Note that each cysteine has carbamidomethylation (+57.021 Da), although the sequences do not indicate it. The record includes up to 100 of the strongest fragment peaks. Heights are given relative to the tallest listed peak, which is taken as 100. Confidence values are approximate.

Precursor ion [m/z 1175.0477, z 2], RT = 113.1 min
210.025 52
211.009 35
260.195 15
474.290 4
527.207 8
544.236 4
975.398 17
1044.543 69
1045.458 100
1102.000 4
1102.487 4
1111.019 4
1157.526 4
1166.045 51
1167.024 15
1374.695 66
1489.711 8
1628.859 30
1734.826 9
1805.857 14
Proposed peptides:
#1 GSDANVAGTSN(deam)GKEWERDVDIK | 90%
Modifications: deamidation on N11; Mass error: -3.1 ppm; Share of listed intensity explained: 59%; Bond coverage: 7 of 21; Source protein: Basic-amino-acid specific porin OprD (oprD, Q88NK1); Organism: Pseudomonas putida; Residues the ladder does not order: G1-V6, G8-S10, G12-D18, V19-D20
Interpreted peaks: y2 (260.195) | y4 (474.290) | y11 (1374.695) | y12 (1489.711) | y15 (1734.826) | y16 (1805.857) | b6 (544.236) | b11 (975.398) | b20(2+) (1045.458) | b21(2+) (1102.000) | b6-17 (527.207) | prec-18(2+) (1166.045)

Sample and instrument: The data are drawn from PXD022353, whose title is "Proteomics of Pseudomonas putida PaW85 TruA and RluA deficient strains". Biological source: Pseudomonas putida KT2440. Sample details: strain: PaW85 (KT2440 isogenic); material: whole cells; genotype: truA deletion; medium: M9 glucose + casamino acids; time: mid-log phase. The digest was prepared with trypsin. The data come from LTQ Orbitrap XL.